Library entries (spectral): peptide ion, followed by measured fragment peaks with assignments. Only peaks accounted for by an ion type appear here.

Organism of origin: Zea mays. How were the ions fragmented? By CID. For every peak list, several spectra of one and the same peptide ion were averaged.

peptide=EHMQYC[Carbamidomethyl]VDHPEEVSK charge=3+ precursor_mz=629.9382
BEGIN PEAKS
  249.094, 21 b_2-H2O
  267.103, 31 b_2
  356.139, 12 internal-PEE
  380.131, 11 b_3-H2O
  398.142, 23 b_3
  413.202, 9 y_7++
  455.205, 11 internal-PEEV
  462.248, 9 y_4
  508.189, 19 b_4-H2O
  526.199, 15 b_4
  586.916, 38 y_14+++
  591.289, 9 y_5
  600.263, 17 y_10++
  600.720, 12 b_9++
  623.925, 100 parent-H2O+++
  671.251, 11 b_5-H2O
  681.794, 31 y_11++
  688.340, 88 y_6
  689.260, 15 b_5
  713.768, 11 b_11++
  736.817, 13 y_12-H2O++
  737.311, 25 y_12-NH3++
  745.821, 28 y_12++
  769.283, 14 b_12-H2O++
  778.288, 20 b_12++
  811.341, 62 y_13++
  818.817, 10 b_13-H2O++
  825.398, 20 y_7
  827.823, 12 b_13++
  849.289, 10 b_6
  871.339, 9 b_14++
  940.424, 19 y_8
  1039.492, 12 y_9
  1045.371, 10 b_8-H2O
  1063.383, 16 b_8
  1199.517, 10 y_10
END PEAKS
Confidence in the match: 0.99

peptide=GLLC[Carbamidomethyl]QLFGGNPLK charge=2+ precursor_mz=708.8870
BEGIN PEAKS
  274.117, 5 internal-LC[Carbamidomethyl]
  284.191, 8 b_3
  289.091, 10 internal-C[Carbamidomethyl]Q
  357.243, 20 y_3
  416.225, 5 a_4
  444.220, 10 b_4
  471.284, 6 y_4
  528.306, 13 y_5
  544.282, 6 a_5
  549.239, 4 internal-C[Carbamidomethyl]QLF
  555.253, 7 b_5-NH3
  558.772, 11 y_10-NH3++
  567.284, 22 y_10++
  572.278, 16 b_5
  585.326, 62 y_6
  615.311, 7 y_11-NH3++
  623.826, 14 y_11++
  657.365, 11 a_6
  668.336, 6 b_6-NH3
  680.363, 9 y_12++
  685.359, 15 b_6
  700.369, 4 parent-NH3++
  715.373, 5 y_7-NH3
  732.392, 100 y_7
  804.431, 5 a_7
  832.426, 9 b_7
  845.477, 64 y_8
  956.508, 16 y_9-NH3
  973.533, 49 y_9
  1116.536, 5 y_10-NH3
  1133.562, 39 y_10
  1246.643, 7 y_11
END PEAKS
Confidence in the match: 0.99

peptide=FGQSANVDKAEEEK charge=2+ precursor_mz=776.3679
BEGIN PEAKS
  276.147, 16 y_2
  333.152, 30 b_3
  405.193, 38 y_3
  420.185, 22 b_4
  491.220, 26 b_5
  534.233, 33 y_4
  605.270, 71 b_6
  610.284, 63 y_11++
  665.308, 23 y_12-H2O++
  665.804, 31 y_12-NH3++
  674.313, 82 y_12++
  694.311, 8 b_13-H2O++
  694.813, 12 b_13-H2O++ 13C
  702.826, 75 y_13++
  703.327, 81 y_13++ 13C
  703.817, 34 y_13++ 13C2
  733.362, 49 y_6
  767.355, 49 parent-H2O++
  767.848, 100 parent-NH3++
  819.349, 42 b_8
  848.390, 98 y_7
  947.456, 59 b_9
  1000.464, 7 b_10-H2O
  1018.480, 13 b_10
  1044.476, 17 y_9-NH3
  1061.499, 100 y_9
  1132.540, 31 y_10
  1133.528, 16 y_10 13C
  1147.519, 20 b_11
  1219.566, 55 y_11
  1276.564, 20 b_12
END PEAKS
Confidence in the match: 0.99